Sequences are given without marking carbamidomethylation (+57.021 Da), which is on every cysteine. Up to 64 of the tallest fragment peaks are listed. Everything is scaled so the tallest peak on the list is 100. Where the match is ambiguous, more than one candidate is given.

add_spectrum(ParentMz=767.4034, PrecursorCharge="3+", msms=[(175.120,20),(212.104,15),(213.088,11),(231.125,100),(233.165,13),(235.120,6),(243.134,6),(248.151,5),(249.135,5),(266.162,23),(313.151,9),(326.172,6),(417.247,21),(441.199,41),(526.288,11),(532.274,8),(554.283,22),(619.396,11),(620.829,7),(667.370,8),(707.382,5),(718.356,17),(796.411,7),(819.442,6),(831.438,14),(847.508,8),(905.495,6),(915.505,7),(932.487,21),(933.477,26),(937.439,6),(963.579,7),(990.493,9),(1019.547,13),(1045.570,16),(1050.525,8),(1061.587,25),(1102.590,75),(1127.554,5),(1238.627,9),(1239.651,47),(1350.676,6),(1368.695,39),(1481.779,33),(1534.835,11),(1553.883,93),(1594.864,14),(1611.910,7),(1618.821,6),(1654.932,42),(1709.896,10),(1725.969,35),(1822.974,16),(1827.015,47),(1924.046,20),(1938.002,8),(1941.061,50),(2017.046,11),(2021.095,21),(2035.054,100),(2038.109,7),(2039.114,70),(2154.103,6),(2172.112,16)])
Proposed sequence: KHPDLDIIEHGLTLWDLER
Probability correct: 0.99
Mods: none
Formula: C104H162N28O31
Theoretical neutral mass: 2299.1961 Da
Matched intensity: 50%
Backbone bonds with an ion: 17 of 18
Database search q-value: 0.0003
Organism: Streptomyces rimosus
Precursor neutral mass: 2299.188 Da
Annotated peaks:
175.120: y1
213.088: int PD
235.120: int HP
243.134: int IE
248.151: b2-H2O
249.135: b2-NH3
266.162: b2
326.172: int PDL
417.247: y3
441.199: int PDLD
532.274: y4
554.283: int PDLDI
667.370: int PDLDII
718.356: y5
819.442: b7
831.438: y6
915.505: b8-NH3
932.487: y7
933.477: b16-H2O²⁺
1045.570: y8
1102.590: y9
1238.627: b11-NH3
1239.651: y10
1350.676: y11-H2O
1368.695: y11
1481.779: y12
1594.864: y13
1709.896: y14
1822.974: y15
1938.002: y16
2017.046: y17-H2O
2035.054: y17
2154.103: y18-H2O
2172.112: y18

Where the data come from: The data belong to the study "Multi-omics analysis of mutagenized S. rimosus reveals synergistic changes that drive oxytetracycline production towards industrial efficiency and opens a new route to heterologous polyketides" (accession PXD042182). Biological source: Streptomyces rimosus subsp. rimosus. Experimental condition: material: cells. Cleavage enzyme: trypsin. Acquisition was done on Q Exactive HF. Fragment m/z values are singly charged equivalents where a charge could be assigned, and as recorded otherwise.